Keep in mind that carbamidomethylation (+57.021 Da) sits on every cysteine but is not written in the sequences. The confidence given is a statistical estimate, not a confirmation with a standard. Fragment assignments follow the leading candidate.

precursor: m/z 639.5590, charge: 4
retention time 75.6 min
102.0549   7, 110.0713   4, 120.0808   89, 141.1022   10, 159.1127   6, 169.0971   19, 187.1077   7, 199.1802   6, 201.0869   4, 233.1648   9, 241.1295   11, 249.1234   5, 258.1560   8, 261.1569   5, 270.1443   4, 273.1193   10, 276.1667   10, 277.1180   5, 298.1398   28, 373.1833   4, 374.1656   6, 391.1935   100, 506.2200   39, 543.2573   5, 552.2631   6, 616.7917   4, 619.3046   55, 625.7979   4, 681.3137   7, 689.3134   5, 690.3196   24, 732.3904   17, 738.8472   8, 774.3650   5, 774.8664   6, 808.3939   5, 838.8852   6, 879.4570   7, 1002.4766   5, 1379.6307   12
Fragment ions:
102.0549  Imm-E
110.0713  Imm-H
120.0808  Imm-F
159.1127  a2
169.0971  b2-H2O
187.1077  b2
201.0869  internal AE
249.1234  internal TF
258.1560  internal TR
273.1193  y2-NH3
277.1180  internal FE
298.1398  internal EPA
373.1833  y3-H2O
374.1656  y3-NH3
391.1935  y3
506.2200  y4
543.2573  b11-H2O 2+
552.2631  b11 2+
616.7917  b12-H2O 2+
619.3046  y5
625.7979  b12 2+
681.3137  b13-H2O 2+
690.3196  b13 2+
732.3904  y6
738.8472  b14 2+
774.3650  b15 2+
774.8664  b15 2+ isotope
808.3939  b8
838.8852  b16 2+
879.4570  y7
1002.4766  b10
1379.6307  b13
Peptide candidates:
1. VSGQGLHEGHTFEPAEFIIDTRD: high, 99%
Chemical formula: C112H167N31O38
Mass error: -0.8 ppm
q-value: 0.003
Source protein: Filamin-A (Flna, Q8BTM8)
Protein's organism: Mus musculus
Measured neutral mass: 2554.207 Da
Peptide ends: one end was not made by the enzyme
Stretches of unproven order: V1-S2, G3-E8, G9-H10, T21-D23

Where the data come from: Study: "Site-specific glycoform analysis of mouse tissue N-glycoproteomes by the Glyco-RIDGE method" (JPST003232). Organism(s): Mus musculus. The study maps site-specific N-glycoforms across six mouse tissues (kidney, liver, pancreas, spleen, stomach, testis) to compare glycan heterogeneity between tissues. It uses an MS1-based glycopeptide detection method (Glyco-RIDGE). Glycopeptides were desialylated and some were fractionated on reversed-phase (ODS) before LC-MS. Recorded for this sample: material: stomach. The protease here was trypsin. What were the spectra measured on? LTQ Orbitrap Velos.